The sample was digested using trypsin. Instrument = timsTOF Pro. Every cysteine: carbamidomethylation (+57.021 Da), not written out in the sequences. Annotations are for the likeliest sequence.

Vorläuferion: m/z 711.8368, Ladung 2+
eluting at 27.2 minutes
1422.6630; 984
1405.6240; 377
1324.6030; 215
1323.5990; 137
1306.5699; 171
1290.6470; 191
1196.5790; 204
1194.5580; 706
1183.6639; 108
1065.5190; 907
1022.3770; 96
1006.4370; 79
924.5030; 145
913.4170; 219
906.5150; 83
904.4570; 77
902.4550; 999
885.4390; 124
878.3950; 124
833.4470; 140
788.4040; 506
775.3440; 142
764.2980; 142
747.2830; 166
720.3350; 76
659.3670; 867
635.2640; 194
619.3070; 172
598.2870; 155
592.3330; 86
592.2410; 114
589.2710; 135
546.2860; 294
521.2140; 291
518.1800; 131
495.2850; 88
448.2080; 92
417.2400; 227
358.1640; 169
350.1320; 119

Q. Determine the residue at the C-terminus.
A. R, arginine.

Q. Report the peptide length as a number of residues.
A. The peptide is 11 residues long.

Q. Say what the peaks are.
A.
m/z 358.1640: b3
m/z 417.2400: y3
m/z 521.2140: b4
m/z 546.2860: y4
m/z 589.2710: y9-NH3^2
m/z 635.2640: b5
m/z 659.3670: y5
m/z 747.2830: b6-NH3
m/z 764.2980: b6
m/z 788.4040: y6
m/z 885.4390: y7-NH3
m/z 902.4550: y7
m/z 1006.4370: b8
m/z 1065.5190: y8
m/z 1194.5580: y9
m/z 1306.5699: y10-NH3
m/z 1323.5990: y10
m/z 1324.6030: y10 13C
m/z 1422.6630: prec

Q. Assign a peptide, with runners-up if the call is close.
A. VEEYNELEELR
How sure: almost certain, 99%

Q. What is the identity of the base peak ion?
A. The peak at m/z 902.4550 belongs to y7, i.e. the last 7 residues (NELEELR), charge 1+.

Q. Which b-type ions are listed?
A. b3, b4, b5, b6 and b8.